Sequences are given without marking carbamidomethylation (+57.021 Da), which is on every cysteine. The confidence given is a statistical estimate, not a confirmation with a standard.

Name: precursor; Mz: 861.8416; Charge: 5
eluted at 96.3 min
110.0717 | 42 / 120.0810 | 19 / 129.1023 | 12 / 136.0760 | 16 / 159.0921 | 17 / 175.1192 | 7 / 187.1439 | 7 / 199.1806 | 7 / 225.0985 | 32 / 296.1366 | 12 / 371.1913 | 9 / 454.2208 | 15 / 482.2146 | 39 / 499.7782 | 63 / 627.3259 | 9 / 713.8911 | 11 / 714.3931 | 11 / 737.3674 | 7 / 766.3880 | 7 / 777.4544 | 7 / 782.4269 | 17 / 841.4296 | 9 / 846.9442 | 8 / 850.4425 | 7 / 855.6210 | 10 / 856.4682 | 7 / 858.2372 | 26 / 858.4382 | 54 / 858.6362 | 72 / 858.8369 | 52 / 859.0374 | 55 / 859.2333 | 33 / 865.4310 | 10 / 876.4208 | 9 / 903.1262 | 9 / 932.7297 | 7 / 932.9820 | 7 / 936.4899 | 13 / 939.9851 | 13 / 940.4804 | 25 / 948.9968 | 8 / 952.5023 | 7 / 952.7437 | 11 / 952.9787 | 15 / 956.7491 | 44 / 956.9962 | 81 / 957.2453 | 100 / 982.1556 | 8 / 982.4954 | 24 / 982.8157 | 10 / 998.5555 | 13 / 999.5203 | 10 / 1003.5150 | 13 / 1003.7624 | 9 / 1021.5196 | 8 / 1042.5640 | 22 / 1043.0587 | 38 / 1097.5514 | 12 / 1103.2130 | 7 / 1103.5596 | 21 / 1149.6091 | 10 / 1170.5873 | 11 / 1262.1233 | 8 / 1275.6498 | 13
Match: HSAWPPTLLQMVHTLASNGANSIWEHSLLDPAQVQSGRR
Estimated confidence: strong
Runners-up: n/a
Molecular formula: C189H294N58O56S; Calculated mass: 4304.1661 Da; Precursor mass error: +1.3 ppm; Bond coverage: 13 of 38; Protein's organism: Homo sapiens; Precursor neutral mass: 4304.172 Da; Residues the ladder does not order: H1-S2, P5-V12, T14-A16, S17-G19, A20-I23, S27-D30, P31-R38
Peaks accounted for:
mz,ion
110.0717,imm(H)
159.0921,imm(W)
175.1192,y1
225.0985,b2
296.1366,b3
454.2208,a4
482.2146,b4
499.7782,y9^2
713.8911,y13^2
714.3931,y13^2 iso1
782.4269,y14^2
841.4296,y23^3
846.9442,y15^2
858.2372,p-H2O^5
858.4382,p-NH3^5
858.6362,p-NH3^5 iso1
858.8369,p-NH3^5 iso2
859.0374,p-NH3^5 iso3
936.4899,y26^3
939.9851,y16^2
940.4804,y16^2 iso1
982.1556,y27^3
982.4954,y27^3 iso1
998.5555,y9
1021.5196,b19^2
1103.2130,b30^3

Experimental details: Organism(s): Homo sapiens. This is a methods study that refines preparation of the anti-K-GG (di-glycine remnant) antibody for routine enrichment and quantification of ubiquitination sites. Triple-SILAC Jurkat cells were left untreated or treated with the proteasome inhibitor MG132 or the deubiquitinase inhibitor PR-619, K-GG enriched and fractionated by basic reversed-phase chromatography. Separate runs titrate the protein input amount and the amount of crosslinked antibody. The sample: extract: K-GG peptide immunoprecipitation; treatment: none. Peptides were produced with trypsin as the protease. The fragmentation method was HCD.